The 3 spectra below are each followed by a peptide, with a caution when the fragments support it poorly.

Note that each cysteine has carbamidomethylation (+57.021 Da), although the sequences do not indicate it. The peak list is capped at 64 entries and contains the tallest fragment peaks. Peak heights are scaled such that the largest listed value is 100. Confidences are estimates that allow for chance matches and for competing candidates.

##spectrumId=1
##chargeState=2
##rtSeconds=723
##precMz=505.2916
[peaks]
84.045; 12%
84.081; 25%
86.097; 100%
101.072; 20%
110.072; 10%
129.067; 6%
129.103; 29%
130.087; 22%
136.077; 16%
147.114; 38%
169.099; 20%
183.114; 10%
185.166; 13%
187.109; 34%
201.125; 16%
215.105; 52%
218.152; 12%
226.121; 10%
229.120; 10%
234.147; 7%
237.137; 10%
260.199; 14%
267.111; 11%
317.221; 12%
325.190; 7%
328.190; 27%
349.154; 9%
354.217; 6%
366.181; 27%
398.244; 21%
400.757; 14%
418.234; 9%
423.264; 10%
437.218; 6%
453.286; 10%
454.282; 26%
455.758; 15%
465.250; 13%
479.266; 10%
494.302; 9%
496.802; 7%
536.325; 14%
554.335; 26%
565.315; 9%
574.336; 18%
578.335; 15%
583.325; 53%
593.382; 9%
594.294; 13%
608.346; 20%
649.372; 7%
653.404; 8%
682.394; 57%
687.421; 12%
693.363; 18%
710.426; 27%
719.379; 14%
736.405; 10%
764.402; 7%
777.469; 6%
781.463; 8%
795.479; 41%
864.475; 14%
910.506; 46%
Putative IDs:
  VDLVEHVAK - 99%
Modifications: none | Monoisotopic mass: 1008.5604 Da | Bonds covered: 8 of 8 | Neutral mass: 1008.569 Da | Termini: one end was not made by the enzyme
Assigned peaks:
m/z 86.097: imm. L/I
m/z 682.394: y6
m/z 583.325: y5
m/z 215.105: b2
m/z 910.506: y8
m/z 795.479: y7
m/z 147.114: y1
m/z 187.109: a2
m/z 129.103: y1-H2O
m/z 366.181: internal VEH
m/z 328.190: b3
m/z 454.282: y4
m/z 84.081: imm. K-NH3
m/z 130.087: y1-NH3
m/z 398.244: y7^2+
m/z 693.363: b6
m/z 201.125: y2-NH3
m/z 455.758: y8^2+
m/z 465.250: internal VEHV
m/z 84.045: imm. E-H2O
m/z 317.221: y3
m/z 218.152: y2
m/z 267.111: internal EH
m/z 479.266: internal LVEH
m/z 237.137: internal HV
m/z 110.072: imm. H
m/z 229.120: internal DL
m/z 565.315: y5-H2O
m/z 437.218: internal EHVA
m/z 777.469: y7-H2O

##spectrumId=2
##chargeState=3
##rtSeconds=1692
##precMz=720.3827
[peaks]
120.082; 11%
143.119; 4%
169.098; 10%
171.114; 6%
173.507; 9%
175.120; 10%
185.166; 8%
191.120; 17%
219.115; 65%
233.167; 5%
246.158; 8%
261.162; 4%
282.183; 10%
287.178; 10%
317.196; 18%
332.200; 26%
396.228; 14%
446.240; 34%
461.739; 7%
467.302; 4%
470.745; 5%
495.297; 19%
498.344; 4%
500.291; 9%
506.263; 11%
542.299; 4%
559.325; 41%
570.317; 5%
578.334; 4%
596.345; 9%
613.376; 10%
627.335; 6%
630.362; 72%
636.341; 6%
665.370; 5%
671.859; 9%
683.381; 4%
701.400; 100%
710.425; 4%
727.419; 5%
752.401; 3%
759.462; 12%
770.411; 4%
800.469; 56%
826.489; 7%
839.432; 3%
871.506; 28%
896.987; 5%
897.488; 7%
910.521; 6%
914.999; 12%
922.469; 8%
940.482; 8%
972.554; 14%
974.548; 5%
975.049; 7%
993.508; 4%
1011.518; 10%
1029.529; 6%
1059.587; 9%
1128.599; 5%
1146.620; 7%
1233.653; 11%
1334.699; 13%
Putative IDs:
  PAINVTSSSTAVAALEAARDSK - 85%
Modifications: none | Monoisotopic mass: 2158.1230 Da | Bonds covered: 9 of 21 | Neutral mass: 2158.126 Da | Termini: one end was not made by the enzyme
Assigned peaks:
m/z 495.297: b5
m/z 396.228: b4
m/z 1011.518: b11-H2O
m/z 282.183: b3
m/z 169.098: b2
m/z 596.345: b6
m/z 940.482: b10-H2O
m/z 897.488: b19-NH3^2+
m/z 1029.529: b11
m/z 1128.599: b12
m/z 665.370: b7-H2O
m/z 896.987: b19-H2O^2+
m/z 683.381: b7
m/z 467.302: a5
m/z 770.411: b8
m/z 578.334: b6-H2O
m/z 752.401: b8-H2O
m/z 839.432: b9-H2O

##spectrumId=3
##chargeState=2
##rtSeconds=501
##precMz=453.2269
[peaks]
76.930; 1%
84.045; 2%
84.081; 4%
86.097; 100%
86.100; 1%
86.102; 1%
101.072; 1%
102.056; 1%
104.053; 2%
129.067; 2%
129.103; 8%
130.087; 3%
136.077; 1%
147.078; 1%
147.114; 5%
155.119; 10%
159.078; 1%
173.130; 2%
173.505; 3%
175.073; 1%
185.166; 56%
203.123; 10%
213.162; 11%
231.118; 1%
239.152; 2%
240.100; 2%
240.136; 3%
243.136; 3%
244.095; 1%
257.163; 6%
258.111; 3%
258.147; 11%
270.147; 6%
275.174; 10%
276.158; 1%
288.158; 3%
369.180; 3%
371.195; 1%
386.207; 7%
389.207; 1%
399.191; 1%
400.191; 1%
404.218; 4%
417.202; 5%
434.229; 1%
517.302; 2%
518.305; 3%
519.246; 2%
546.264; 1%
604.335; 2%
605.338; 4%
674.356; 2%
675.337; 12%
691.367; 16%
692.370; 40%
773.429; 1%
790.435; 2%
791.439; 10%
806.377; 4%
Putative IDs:
  VMGVNEEK - 75%
Neutral mass: 904.439 Da
Assigned peaks:
m/z 675.337: y6
m/z 258.147: y2-H2O
m/z 203.123: a2
m/z 129.103: y1-H2O
m/z 147.114: y1
m/z 806.377: y7
m/z 84.081: imm. K-NH3
m/z 130.087: y1-NH3
m/z 519.246: y4
m/z 84.045: imm. E-H2O
m/z 104.053: imm. M
m/z 102.056: imm. E
m/z 231.118: b2
m/z 276.158: y2

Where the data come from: The sample was taken from Saccharomyces cerevisiae. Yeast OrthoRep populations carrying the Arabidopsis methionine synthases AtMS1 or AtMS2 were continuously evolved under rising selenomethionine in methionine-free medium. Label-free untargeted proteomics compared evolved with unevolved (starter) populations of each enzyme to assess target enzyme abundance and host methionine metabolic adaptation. Digestion of the proteins employed trypsin. Peptides were fragmented with HCD.